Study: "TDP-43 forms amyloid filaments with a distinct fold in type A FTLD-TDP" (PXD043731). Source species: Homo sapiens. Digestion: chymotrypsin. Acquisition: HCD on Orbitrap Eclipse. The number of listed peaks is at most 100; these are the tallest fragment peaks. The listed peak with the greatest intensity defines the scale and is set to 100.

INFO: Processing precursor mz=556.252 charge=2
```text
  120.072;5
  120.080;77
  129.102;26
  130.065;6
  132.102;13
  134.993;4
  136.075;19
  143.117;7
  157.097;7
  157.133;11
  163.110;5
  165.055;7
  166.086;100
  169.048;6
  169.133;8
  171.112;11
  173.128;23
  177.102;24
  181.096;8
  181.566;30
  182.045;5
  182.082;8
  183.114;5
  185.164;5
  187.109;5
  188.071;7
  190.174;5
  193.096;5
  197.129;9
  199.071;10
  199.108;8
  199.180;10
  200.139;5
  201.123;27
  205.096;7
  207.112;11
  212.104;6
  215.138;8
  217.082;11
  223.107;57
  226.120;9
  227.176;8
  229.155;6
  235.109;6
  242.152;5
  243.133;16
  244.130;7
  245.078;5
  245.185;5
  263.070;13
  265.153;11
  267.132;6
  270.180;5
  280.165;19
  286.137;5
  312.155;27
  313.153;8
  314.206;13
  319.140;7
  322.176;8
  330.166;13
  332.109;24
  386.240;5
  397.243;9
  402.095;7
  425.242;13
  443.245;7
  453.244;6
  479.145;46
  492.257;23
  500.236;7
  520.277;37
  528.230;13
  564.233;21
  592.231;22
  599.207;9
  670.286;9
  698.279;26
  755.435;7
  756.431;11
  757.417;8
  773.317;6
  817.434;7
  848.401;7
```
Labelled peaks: 120.08: F immonium, 166.09: y1, 199.07: b2-H2O, 205.10: y2-H2O, 217.08: b2, 223.11: y2, 322.18: y3, 332.11: b3, 479.15: b4, 520.28: y5, 528.23: b5-CH4SO, 564.23: a5, 592.23: b5
Proposed peptide: SEDM[+15.9949]IPTVGF (very strong)
Chemical formula: C48H74N10O18S | Cleavages seen: 7 of 9 | Protein: ADP-ribosylation factor-like protein 8B (ARL8B, Q9NVJ2) | Location: 46-55 | Order taken from the database: S1-E2, P6-T7